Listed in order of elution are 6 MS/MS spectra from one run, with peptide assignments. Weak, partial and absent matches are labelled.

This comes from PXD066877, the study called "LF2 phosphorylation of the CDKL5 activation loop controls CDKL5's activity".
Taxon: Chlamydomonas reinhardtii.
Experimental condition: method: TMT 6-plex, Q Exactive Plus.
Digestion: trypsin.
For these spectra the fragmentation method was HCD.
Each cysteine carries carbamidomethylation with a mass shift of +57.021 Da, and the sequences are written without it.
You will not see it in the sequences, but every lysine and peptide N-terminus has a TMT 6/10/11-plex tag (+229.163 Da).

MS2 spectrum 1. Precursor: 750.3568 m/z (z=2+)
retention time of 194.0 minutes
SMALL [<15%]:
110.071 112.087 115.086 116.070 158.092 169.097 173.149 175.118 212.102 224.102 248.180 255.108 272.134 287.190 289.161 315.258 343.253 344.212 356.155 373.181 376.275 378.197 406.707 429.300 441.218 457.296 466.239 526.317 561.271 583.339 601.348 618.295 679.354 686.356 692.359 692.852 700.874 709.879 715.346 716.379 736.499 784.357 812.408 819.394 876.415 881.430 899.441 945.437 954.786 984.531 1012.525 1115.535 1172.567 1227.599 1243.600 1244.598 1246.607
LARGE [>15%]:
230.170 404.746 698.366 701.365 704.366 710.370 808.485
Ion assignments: 175.118 y1, 289.161 y2, 704.366 y7, 819.394 y8, 876.415 y9, 287.190 b1, 344.212 b2, 457.296 b3, 158.092 y1-NH3, 272.134 y2-NH3, 373.181 y3-NH3, 686.356 y7-H2O, 945.437 y10-H3PO4, 1115.535 y12-H3PO4, 526.317 b4-H3PO4, 583.339 b5-H3PO4, 698.366 b6-H3PO4, 812.408 b8-H3PO4, 899.441 b9-H3PO4, 1012.525 b10-H3PO4, 429.300 a3, 701.365 prec-H3PO4^2, 112.087 immonium R-NH3, 230.170 cleaved tag
First choice: GGLS(+79.97)GDGGSLTNR (confidence 0.99)

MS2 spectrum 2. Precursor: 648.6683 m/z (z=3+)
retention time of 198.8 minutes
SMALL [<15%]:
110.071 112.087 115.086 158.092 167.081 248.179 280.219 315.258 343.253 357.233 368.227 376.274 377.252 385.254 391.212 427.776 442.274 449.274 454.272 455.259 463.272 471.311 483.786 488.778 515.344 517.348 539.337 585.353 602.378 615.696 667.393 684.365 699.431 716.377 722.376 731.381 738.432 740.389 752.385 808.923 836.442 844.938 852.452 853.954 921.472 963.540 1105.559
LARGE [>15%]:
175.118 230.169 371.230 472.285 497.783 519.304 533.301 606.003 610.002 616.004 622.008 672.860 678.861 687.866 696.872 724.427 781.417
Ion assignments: 175.118 y1, 385.254 y3, 472.285 y4, 684.365 y6, 781.417 y7, 391.212 y7^2, 852.452 y8, 343.253 b1, 471.311 b2, 585.353 b4, 371.230 b5^2, 463.272 b7^2, 158.092 y1-NH3, 368.227 y3-NH3, 454.272 y4-H2O, 455.259 y4-NH3, 921.472 y9-H3PO4, 1105.559 y11-H3PO4, 752.385 y15-H3PO4^2, 724.427 b5-NH3, 497.783 b8-H3PO4^2, 533.301 b9-H3PO4^2, 687.866 b12-H3PO4^2, 731.381 b13-H3PO4^2, 836.442 b15-H3PO4^2, 315.258 a1, 616.004 prec-H3PO4^3, 112.087 immonium R-NH3, 230.169 cleaved tag
First choice: LQGGRPSS(+79.97)APPDSPIR (confidence 0.98)

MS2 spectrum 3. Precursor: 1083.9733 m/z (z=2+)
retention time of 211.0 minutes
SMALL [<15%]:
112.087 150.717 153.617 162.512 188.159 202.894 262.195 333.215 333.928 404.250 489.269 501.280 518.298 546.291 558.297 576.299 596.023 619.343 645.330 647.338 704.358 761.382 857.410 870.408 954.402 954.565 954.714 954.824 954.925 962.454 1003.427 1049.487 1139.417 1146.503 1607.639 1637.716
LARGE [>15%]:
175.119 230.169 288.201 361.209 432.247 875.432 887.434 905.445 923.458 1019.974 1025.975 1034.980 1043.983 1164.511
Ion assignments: 175.119 y1, 288.201 y2, 1003.427 y9, 361.209 b1, 432.247 b2, 489.269 b3, 546.291 b4, 647.338 b5, 704.358 b6, 761.382 b7, 875.432 b9, 962.454 b10, 1049.487 b11, 1164.511 b12, 501.280 y5-H3PO4, 558.297 y6-H3PO4, 645.330 y7-H3PO4, 905.445 y9-H3PO4, 1637.716 y19-H3PO4, 857.410 b9-H2O, 1146.503 b12-H2O, 333.215 a1, 404.250 a2, 518.298 a4, 619.343 a5, 1034.980 prec-H3PO4^2, 112.087 immonium R-NH3, 230.169 cleaved tag
First choice: MAGGTGGGGSSDPYSGGSS(+79.97)LR (confidence 0.60) / MAGGTGGGGSSDPYSGGS(+79.97)SLR (confidence 0.30) / MAGGTGGGGSSDPYS(+79.97)GGSSLR (confidence 0.10)
The doubt is over which residue is modified.

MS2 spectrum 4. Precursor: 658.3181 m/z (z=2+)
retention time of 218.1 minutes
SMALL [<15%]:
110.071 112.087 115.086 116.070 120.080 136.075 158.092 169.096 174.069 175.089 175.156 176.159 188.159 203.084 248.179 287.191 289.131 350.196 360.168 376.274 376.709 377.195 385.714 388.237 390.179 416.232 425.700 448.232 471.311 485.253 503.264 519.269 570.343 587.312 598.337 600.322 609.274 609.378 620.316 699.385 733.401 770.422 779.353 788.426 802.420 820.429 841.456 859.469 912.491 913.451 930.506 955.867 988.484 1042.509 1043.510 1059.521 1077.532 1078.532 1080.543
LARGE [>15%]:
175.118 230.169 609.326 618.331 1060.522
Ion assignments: 175.118 y1, 377.195 y3, 448.232 y4, 519.269 y5, 620.316 y6, 733.401 y7, 287.191 b1, 416.232 b2, 158.092 y1-NH3, 289.131 y2-NH3, 360.168 y3-NH3, 802.420 y8-H3PO4, 485.253 b3-H3PO4, 598.337 b4-H3PO4, 699.385 b5-H3PO4, 779.353 b5-H2O, 770.422 b6-H3PO4, 841.456 b7-H3PO4, 912.491 b8-H3PO4, 388.237 a2, 609.326 prec-H3PO4^2, 175.089 AM-CO internal, 203.084 AM internal, 112.087 immonium R-NH3, 230.169 cleaved tag
First choice: GES(+79.97)ITAAAMR (confidence 0.99)

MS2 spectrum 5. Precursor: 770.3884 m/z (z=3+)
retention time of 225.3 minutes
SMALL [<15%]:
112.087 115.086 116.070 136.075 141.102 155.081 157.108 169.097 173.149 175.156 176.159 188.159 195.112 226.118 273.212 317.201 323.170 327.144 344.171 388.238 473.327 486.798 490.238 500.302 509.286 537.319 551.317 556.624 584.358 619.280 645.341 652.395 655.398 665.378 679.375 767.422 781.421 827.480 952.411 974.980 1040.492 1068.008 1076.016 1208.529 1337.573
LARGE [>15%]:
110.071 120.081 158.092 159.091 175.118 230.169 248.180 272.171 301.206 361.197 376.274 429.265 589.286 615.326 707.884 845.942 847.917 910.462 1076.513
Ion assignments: 175.118 y1, 361.197 y2, 490.238 y3, 619.280 y4, 952.411 y7, 1208.529 y9, 1337.573 y10, 847.917 y11^2, 301.206 b1, 429.265 b2, 500.302 b3, 615.326 b4, 486.798 b5^2, 551.317 b6^2, 679.375 b8^2, 707.884 b9^2, 781.421 b10^2, 845.942 b11^2, 910.462 b12^2, 974.980 b13^2, 157.108 y1-H2O, 158.092 y1-NH3, 344.171 y2-NH3, 273.212 a1, 112.087 immonium R-NH3, 120.081 immonium F, 159.091 immonium W, 230.169 cleaved tag
First choice: AQADKEQQGFEEEWR (confidence 0.99)

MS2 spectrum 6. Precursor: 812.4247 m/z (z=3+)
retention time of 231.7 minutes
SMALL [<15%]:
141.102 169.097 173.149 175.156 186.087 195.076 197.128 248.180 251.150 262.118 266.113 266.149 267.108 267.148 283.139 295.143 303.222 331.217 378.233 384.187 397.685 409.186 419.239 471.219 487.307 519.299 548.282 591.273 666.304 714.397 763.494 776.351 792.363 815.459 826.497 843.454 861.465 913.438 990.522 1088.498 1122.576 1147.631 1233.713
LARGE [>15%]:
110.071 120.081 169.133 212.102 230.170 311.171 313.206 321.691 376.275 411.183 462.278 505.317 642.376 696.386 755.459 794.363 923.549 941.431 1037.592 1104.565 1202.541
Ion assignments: 376.275 y1, 505.317 y2, 642.376 y3, 321.691 y3^2, 755.459 y4, 378.233 y4^2, 826.497 y5, 923.549 y6, 462.278 y6^2, 1037.592 y7, 519.299 y7^2, 1233.713 y9, 411.183 b1, 666.304 b4, 794.363 b5, 941.431 b6, 1088.498 b7, 1202.541 b8, 487.307 y2-H2O, 591.273 b3-H2O, 696.386 b5-H3PO4, 776.351 b5-H2O, 843.454 b6-H3PO4, 990.522 b7-H3PO4, 1104.565 b8-H3PO4, 913.438 a6, 141.102 PA-CO internal, 169.097 PA internal, 169.133 PV-CO internal, 186.087 GQ internal, 197.128 PV internal, 212.102 NP internal, 251.150 LH internal, 262.118 FN internal, 267.108 HE internal, 267.148 FF-CO internal, 283.139 NPA internal, 295.143 FF internal, 311.171 NPV internal, 384.187 PTGQ internal, 409.186 FFN internal, 419.239 PALH internal, 548.282 PALHE internal, 110.071 immonium H, 120.081 immonium F, 230.170 cleaved tag
First choice: T(+79.97)PTGQFFNPVNPALHEK (confidence 0.99)